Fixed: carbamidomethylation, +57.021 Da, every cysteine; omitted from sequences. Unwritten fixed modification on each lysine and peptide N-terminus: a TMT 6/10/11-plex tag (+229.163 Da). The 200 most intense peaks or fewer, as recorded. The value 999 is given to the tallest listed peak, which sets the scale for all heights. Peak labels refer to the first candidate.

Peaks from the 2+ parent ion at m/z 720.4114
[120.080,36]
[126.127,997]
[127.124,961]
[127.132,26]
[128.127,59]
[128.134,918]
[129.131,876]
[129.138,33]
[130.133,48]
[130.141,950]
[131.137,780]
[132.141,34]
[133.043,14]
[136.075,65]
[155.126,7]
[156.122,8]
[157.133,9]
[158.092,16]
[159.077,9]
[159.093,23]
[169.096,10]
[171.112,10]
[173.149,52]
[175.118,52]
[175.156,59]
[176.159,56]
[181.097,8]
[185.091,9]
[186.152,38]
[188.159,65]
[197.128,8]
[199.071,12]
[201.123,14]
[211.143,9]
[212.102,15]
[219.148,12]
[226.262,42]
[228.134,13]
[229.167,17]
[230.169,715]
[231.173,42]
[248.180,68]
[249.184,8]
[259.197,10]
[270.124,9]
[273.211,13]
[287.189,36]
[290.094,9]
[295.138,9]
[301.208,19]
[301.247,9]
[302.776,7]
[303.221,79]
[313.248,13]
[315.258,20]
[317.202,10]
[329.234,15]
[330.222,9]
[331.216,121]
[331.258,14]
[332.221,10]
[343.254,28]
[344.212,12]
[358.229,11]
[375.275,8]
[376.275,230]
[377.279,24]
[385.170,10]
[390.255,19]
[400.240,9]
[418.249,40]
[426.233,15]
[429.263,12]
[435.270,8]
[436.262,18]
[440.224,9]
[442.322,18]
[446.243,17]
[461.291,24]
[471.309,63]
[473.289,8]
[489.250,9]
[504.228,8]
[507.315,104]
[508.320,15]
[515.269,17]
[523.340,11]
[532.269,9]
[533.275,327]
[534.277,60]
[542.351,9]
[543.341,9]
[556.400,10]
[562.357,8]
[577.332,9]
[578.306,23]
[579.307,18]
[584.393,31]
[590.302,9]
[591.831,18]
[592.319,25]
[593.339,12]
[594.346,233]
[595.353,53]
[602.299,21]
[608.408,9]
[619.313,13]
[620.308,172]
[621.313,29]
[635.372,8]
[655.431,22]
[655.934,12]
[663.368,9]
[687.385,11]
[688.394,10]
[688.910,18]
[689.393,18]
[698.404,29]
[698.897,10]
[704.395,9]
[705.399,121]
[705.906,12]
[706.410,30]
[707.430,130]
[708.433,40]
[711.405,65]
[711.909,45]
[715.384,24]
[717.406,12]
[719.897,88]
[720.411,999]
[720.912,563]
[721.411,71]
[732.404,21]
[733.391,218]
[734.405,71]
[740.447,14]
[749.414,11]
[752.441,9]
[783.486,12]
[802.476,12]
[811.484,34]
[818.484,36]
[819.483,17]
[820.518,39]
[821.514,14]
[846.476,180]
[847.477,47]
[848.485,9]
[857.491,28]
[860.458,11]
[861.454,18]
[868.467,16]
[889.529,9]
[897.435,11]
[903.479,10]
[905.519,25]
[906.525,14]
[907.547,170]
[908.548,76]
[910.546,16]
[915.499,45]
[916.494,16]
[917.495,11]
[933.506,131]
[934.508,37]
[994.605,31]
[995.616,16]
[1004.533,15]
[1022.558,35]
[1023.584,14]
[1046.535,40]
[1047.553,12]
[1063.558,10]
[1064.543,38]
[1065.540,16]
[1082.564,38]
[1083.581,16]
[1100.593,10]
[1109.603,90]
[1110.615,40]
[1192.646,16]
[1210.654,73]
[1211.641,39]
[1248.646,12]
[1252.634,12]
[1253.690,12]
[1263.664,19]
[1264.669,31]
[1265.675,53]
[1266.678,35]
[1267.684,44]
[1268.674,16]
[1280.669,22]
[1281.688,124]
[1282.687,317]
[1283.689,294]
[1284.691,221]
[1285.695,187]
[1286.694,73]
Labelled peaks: 376.275 is y1, 507.315 is y2, 594.346 is y3, 707.430 is y4, 820.518 is y5, 907.547 is y6, 1109.603 is y8, 331.216 is b1, 418.249 is b2, 533.275 is b3, 620.308 is b4, 733.391 is b5, 846.476 is b6, 933.506 is b7, 1064.543 is b8, 889.529 is y6-H2O, 400.240 is b2-H2O, 515.269 is b3-H2O, 602.299 is b4-H2O, 715.384 is b5-H2O, 915.499 is b7-H2O, 1046.535 is b8-H2O, 303.221 is a1, 390.255 is a2, 705.399 is a5, 818.484 is a6, 711.405 is precursor-H2O^2, 720.411 is precursor^2, 201.123 is SL internal, 230.169 is whole tag, 126.127 is reporter ion, 127.124 is reporter ion, 127.132 is reporter ion, 128.127 is reporter ion, 128.134 is reporter ion, 129.131 is reporter ion, 129.138 is reporter ion, 130.133 is reporter ion, 130.141 is reporter ion, 131.137 is reporter ion, 132.141 is reporter ion+i, 231.173 is whole tag+i, 332.221 is b1+i, 377.279 is y1+i, 508.320 is y2+i, 534.277 is b3+i, 595.353 is y3+i, 621.313 is b4+i, 708.433 is y4+i, 711.909 is precursor-H2O^2+i, 720.912 is precursor^2+i, 721.411 is precursor^2+2i, 819.483 is a6+i, 847.477 is b6+i, 848.485 is b6+2i, 908.548 is y6+i, 934.508 is b7+i, 1065.540 is b8+i, 1110.615 is y8+i
Putative peptide: TSDSLLSMK
Est. probability: 99%
Monoisotopic mass: 1438.8107 Da
Precursor error: -1.7 ppm
Backbone bonds with an ion: 8 of 8
Source protein: Fanconi anemia group I protein (FANCI, Q9NVI1)
Location: 800-808
Organism: Homo sapiens

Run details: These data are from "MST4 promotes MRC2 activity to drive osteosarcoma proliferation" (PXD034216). The sample is from Homo sapiens. Experimental condition: strain: SaOS-2; material: osteosarcoma cells; tmt mix: MST4 overexpression and empty vector control, three replicates each. The protein sample was treated with trypsin for digestion. How were the spectra acquired? On Orbitrap Fusion, using HCD.